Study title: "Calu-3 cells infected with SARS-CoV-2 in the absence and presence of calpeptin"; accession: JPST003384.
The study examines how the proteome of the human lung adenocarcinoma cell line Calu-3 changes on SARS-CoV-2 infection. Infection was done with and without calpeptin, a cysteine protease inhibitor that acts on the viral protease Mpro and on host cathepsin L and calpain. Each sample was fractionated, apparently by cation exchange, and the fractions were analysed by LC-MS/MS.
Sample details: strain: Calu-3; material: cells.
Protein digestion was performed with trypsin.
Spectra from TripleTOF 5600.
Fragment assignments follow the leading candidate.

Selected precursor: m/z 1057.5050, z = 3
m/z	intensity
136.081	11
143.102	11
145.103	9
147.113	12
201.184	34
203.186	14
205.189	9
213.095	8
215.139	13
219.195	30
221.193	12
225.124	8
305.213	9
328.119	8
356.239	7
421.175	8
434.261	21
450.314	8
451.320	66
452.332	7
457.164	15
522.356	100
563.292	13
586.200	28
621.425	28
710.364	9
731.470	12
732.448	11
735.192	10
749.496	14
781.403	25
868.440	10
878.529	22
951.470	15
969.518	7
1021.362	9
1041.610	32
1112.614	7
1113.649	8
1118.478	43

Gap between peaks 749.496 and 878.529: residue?
Gap of 129.033 observed, consistent with residue mass 129.043 for glutamate (E).

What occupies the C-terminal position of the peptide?
Residue: lysine (K).

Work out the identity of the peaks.
451.320 y1 +K(itraq8), 522.356 y2 +A, 621.425 y3 +V, 749.496 y4 +Q, 878.529 y5 +E, 1112.614 y7 +AY, 434.261 b1 +(itraq8)-E, 563.292 b2 +E, 710.364 b3 +F, 781.403 b4 +A, 868.440 b5 +S, 1118.478 b7 +TC(mmts), 731.470 y4-18, 732.448 y4-17, 951.470 b6-18, 421.175 internal YEQ, 586.200 internal PDDEE, 305.213 whole tag

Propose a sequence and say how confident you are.
(itraq8)-EEFASTC(mmts)PDDEEIELAYEQVAK(itraq8) (confident, 99%)

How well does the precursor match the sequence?
Expected m/z 1057.5050; deviation 0.0 ppm.

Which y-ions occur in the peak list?
y1, y2, y3, y4, y5 and y7.

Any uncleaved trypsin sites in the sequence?
It has none.

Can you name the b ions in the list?
b1, b2, b3, b4, b5 and b7.